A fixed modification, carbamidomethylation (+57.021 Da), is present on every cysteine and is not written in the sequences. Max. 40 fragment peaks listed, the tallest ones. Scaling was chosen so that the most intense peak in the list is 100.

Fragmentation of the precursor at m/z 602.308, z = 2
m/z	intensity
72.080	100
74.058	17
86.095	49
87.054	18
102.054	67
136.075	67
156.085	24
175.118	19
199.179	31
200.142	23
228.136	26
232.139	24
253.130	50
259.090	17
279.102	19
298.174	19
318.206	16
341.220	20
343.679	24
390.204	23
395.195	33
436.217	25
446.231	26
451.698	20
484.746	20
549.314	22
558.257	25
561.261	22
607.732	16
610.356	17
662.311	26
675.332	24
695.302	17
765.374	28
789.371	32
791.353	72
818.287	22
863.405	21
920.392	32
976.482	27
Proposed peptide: NILEIACGTGR
Certainty: fairly confident
Intensity explained: 27% | Backbone bonds with an ion: 5 of 10 | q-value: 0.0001 | From protein: Methyltransferase domain-containing protein (C439_06805, M0J3F6) | Protein positions: 50-60 | Measured neutral mass: 1202.601 Da | Order not fixed by the main ion series: N1-I2, E4-C7, G8-T9
Ion assignments: 86.095 [immonium L/I], 87.054 [a1], 102.054 [immonium E], 175.118 [y1], 200.142 [a2], 228.136 [b2], 232.139 [y2], 341.220 [b3], 390.204 [y4], 863.405 [y8], 976.482 [y9]
Probable co-eluting peptide: YDPSLVNVEETDDVGR, 3+, precursor 603.29. Ions: 446.231 [y4], 561.261 [y5], 662.311 [y6], 675.332 [b6], 789.371 [b7], 791.353 [y7], 920.392 [y8]

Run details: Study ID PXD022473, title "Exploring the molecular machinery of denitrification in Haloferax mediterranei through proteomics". The origin of the sample is Haloferax mediterranei ATCC 33500. Recorded for this sample: strain: R-4 (ATCC 33500); material: membrane fraction (detergent micelles); genotype: wild type; treatment: anaerobic with 50 mM nitrate (denitrifying); time: 6 days anaerobic incubation; medium: 20% salt water with 0.5% yeast extract; extract: Triton X-100 solubilised membrane proteins; method: reversed-phase peptide LC, positive ESI QTOF, Auto MS/MS. The peptides result from digestion with trypsin. Fragmentation was carried out by CID.